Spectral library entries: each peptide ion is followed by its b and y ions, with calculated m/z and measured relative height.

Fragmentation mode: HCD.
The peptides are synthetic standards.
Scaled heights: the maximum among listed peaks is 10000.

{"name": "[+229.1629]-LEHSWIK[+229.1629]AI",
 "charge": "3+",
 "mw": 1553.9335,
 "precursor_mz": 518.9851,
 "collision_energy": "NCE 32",
 "productMz": [132.102, 203.139, 305.182, 343.254, 348.698, 441.737, 472.297, 498.279, 560.397, 609.356, 673.481, 696.388, 859.560, 946.592],
 "intensity": [645, 645, 5913, 1075, 6450, 4194, 4409, 860, 10000, 4194, 5269, 3765, 2151, 1075],
 "annotation": ["y1", "y2", "b3^2+", "b1", "b4^2+", "b5^2+", "b2", "b6^2+", "y3", "b3", "y4", "b4", "y5", "y6"]}

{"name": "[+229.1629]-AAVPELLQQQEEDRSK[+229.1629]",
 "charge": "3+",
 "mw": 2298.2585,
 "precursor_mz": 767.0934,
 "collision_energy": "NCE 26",
 "productMz": [301.207, 310.208, 367.722, 372.244, 376.276, 432.243, 463.308, 471.313, 496.764, 560.793, 619.409, 624.823, 688.852, 697.408, 734.436, 745.394, 801.936, 810.492, 863.478, 866.457, 914.984, 923.576, 962.502, 964.518, 992.521, 1000.036, 1051.635, 1120.580, 1179.693, 1248.638, 1376.697, 1565.837, 1680.864, 1828.960],
 "intensity": [1801, 10000, 1000, 3000, 600, 1000, 800, 7402, 200, 300, 500, 400, 600, 1899, 100, 600, 1600, 1500, 200, 200, 8599, 900, 200, 1200, 200, 1200, 400, 300, 100, 300, 200, 100, 800, 100],
 "annotation": ["b1", "y3^2+", "y4^2+", "b2", "y1", "y5^2+", "y2", "b3", "y6^2+", "y7^2+", "y3", "y8^2+", "y9^2+", "b5", "y4", "y10^2+", "y11^2+", "b6", "y5", "y12^2+", "y13^2+", "b7", "b15^2+", "y14^2+", "y6", "y15^2+", "b8", "y7", "b9", "y8", "y9", "b12", "b13", "y13"]}

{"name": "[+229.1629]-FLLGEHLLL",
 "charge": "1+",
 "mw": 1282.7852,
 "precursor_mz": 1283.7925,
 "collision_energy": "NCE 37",
 "productMz": [377.239, 490.323, 603.407, 660.428, 789.471, 926.530, 1039.614, 1152.698],
 "intensity": [9502, 9302, 4800, 4099, 10000, 6099, 1600, 400],
 "annotation": ["b1", "b2", "b3", "b4", "b5", "b6", "b7", "b8"]}

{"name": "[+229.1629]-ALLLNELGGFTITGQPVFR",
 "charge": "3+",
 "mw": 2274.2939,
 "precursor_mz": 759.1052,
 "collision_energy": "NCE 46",
 "productMz": [175.119, 301.207, 322.187, 414.291, 421.256, 518.309, 527.375, 640.460, 703.389, 754.502, 804.436, 883.545, 917.520, 996.629, 1018.568, 1053.651, 1110.672, 1279.679],
 "intensity": [2200, 3101, 600, 7402, 200, 2300, 10000, 5601, 1801, 4299, 2600, 3899, 1100, 400, 1100, 400, 300, 500],
 "annotation": ["y1", "b1", "y2", "b2", "y3", "y4", "b3", "b4", "y6", "b5", "y7", "b6", "y8", "b7", "y9", "b8", "b9", "y12"]}

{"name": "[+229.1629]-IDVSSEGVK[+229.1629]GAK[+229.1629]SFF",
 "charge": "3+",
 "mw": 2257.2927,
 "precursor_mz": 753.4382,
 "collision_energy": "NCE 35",
 "productMz": [343.254, 458.281, 557.350, 621.884, 644.382, 671.418, 687.406, 699.929, 715.916, 731.414, 751.435, 757.445, 764.450, 807.966, 851.482, 860.456, 885.503, 901.017, 917.478, 958.530, 1016.546, 1242.761],
 "intensity": [5698, 10000, 2500, 2700, 1600, 800, 3000, 5801, 1300, 1700, 1500, 1400, 1200, 2100, 5298, 3000, 4099, 5801, 1700, 4299, 2100, 1300],
 "annotation": ["b1", "b2", "b3", "y7^2+", "b4", "y8^2+", "b9^2+", "y9^2+", "b10^2+", "b5", "b11^2+", "y4", "y10^2+", "y11^2+", "y12^2+", "b6", "y6", "y13^2+", "b7", "y14^2+", "b8", "y7"]}

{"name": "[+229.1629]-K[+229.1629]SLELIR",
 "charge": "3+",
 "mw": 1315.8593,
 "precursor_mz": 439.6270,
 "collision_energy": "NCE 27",
 "productMz": [175.119, 288.203, 294.218, 337.734, 394.276, 401.287, 458.797, 515.339, 530.330, 571.881, 643.414, 730.446, 916.587, 1029.671],
 "intensity": [5898, 400, 1000, 500, 1000, 1500, 7202, 10000, 500, 4900, 200, 600, 100, 200],
 "annotation": ["y1", "y2", "b1^2+", "b2^2+", "b3^2+", "y3", "b4^2+", "b5^2+", "y4", "b6^2+", "y5", "y6", "b4", "b5"]}

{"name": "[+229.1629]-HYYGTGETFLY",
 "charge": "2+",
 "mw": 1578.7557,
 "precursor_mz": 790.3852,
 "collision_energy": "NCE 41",
 "productMz": [182.081, 295.165, 367.229, 426.216, 454.727, 519.248, 530.292, 693.356, 750.377, 851.425, 908.446, 1037.489, 1138.537],
 "intensity": [1200, 500, 9902, 800, 1500, 400, 10000, 6401, 4700, 2400, 3301, 3701, 700],
 "annotation": ["y1", "y2", "b1", "b5^2+", "b6^2+", "b7^2+", "b2", "b3", "b4", "b5", "b6", "b7", "b8"]}